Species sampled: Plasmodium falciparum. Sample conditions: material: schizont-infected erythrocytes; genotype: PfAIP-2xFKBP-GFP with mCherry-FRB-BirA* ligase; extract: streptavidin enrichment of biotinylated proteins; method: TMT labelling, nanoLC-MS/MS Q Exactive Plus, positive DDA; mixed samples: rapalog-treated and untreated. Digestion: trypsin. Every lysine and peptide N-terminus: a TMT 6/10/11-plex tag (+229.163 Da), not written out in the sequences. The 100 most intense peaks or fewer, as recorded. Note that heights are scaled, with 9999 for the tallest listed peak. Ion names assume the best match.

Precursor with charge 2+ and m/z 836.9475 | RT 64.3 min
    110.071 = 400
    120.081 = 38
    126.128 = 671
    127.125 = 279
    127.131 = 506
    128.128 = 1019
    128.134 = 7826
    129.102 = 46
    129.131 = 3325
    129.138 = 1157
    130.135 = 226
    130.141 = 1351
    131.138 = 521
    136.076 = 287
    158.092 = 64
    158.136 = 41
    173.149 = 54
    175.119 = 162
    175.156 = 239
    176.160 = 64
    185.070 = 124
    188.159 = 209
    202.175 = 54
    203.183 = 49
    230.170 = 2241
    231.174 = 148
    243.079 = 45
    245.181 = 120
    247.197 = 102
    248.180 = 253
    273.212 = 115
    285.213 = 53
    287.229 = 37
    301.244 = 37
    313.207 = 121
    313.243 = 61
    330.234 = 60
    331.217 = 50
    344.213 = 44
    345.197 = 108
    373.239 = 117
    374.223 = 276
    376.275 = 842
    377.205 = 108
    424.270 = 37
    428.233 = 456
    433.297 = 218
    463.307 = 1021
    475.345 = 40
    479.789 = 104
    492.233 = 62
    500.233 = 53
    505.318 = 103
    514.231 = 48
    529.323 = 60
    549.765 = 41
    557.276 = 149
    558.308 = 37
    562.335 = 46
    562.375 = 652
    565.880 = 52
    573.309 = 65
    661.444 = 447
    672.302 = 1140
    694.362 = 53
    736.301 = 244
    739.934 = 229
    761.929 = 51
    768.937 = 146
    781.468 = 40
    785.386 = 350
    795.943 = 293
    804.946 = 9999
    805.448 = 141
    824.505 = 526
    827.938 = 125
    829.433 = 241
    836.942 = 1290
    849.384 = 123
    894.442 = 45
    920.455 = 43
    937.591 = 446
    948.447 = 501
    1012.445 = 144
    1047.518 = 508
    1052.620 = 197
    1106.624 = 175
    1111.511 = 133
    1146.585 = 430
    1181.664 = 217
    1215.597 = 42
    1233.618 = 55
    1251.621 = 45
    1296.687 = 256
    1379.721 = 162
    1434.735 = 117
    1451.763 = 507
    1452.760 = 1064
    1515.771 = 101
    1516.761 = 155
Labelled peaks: y1+ 376.275, y2+ 463.307, y3+ 562.375, y4+ 661.444, y5+ 824.505, y6+ 937.591, y7+ 1052.620, y8+ 1181.664, y9+ 1296.687, b1+ 377.205, b2+ 492.233, b4+ 736.301, b5+ 849.384, b6+ 1012.445, b7+ 1111.511, b2-CH4SO+ 428.233, b3-CH4SO+ 557.276, b4-CH4SO+ 672.302, b5-CH4SO+ 785.386, b6-CH4SO+ 948.447, b7-CH4SO+ 1047.518, b8-CH4SO+ 1146.585, b9-CH4SO+ 1233.618, parent-CH4SO++ 804.946, parent-H2O++ 827.938, parent++ 836.942, Imm-Y 136.076, cleaved tag 230.170, reporter ion 126.128, reporter ion 127.125, reporter ion 127.131, reporter ion 128.128, reporter ion 128.134, reporter ion 129.131, reporter ion 129.138, reporter ion 130.135, reporter ion 130.141, reporter ion 131.138, cleaved tag isotope 231.174, parent-CH4SO++ isotope 805.448
Match: M[+15.9949]DEDIYVVSK
Confidence: 99%
Formula: C68[13C]8H123N13[15N]2O24S
Error: +0.6 ppm
Explained intensity: 84%
Bond coverage: 9 of 9
Protein: Uncharacterized protein (PF3D7_1308400, C0H5A6)
Location: 2311-2320
Taxon: Plasmodium falciparum